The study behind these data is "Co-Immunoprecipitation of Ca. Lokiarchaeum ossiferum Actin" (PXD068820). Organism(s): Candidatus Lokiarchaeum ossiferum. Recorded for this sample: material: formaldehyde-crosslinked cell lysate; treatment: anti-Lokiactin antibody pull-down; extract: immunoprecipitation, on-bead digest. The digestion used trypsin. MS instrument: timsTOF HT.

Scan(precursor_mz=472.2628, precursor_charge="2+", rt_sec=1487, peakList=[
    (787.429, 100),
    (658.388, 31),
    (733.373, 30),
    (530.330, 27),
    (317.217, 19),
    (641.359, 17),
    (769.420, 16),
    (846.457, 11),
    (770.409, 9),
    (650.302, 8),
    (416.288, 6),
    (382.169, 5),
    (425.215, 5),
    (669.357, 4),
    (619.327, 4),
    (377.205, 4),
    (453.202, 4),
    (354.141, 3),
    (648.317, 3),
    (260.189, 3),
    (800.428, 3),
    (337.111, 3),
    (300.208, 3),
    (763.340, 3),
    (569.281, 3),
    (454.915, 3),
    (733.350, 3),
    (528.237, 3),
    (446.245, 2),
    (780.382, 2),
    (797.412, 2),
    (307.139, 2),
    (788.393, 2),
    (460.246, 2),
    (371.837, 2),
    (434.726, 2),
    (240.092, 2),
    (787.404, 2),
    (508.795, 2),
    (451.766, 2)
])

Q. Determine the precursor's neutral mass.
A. 942.511 Da, obtained as 2 × (m/z − 1.00728).

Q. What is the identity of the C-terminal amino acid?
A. Residue: lysine (K).

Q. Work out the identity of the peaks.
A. 317.217 -> y3 +GLK, 416.288 -> y4 +V, 530.330 -> y5 +N, 658.388 -> y6 +Q, 787.429 -> y7 +E, 528.237 -> b5, 797.412 -> b8 +VGL, 641.359 -> y6-NH3, 769.420 -> y7-H2O, 770.409 -> y7-NH3, 780.382 -> b8-NH3

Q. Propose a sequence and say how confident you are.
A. GVEQNVGLK
P(correct): 99%
Other candidates: none in contention

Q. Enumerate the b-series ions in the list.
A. b5 and b8.

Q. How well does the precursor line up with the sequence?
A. The theoretical value, m/z 472.2640, yields a relative error of -2.5 ppm.

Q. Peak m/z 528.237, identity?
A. The annotation at m/z 528.237 is b5, which stands for the first 5 residues (GVEQN), charge 1+.

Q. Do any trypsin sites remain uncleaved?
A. None.